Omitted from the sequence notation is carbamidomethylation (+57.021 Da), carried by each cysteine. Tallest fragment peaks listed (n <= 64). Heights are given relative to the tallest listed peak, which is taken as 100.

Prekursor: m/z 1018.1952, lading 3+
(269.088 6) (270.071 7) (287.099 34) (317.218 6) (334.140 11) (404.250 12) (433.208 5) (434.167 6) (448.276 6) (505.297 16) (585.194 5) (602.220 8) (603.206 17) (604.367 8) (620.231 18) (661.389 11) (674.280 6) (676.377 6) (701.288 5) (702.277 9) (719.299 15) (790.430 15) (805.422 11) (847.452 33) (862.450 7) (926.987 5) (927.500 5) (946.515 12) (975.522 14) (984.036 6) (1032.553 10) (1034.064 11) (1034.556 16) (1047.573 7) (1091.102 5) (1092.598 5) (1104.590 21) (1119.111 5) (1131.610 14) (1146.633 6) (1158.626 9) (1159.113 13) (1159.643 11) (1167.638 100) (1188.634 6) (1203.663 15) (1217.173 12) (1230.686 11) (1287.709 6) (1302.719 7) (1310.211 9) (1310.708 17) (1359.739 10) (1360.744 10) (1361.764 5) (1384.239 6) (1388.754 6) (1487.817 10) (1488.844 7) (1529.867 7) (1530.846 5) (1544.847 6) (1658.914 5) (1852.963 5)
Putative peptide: unidentified
Observed mass: 3051.564 Da

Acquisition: Digestion was done with trypsin. Acquisition details: instrument Q Exactive HF, fragmentation HCD.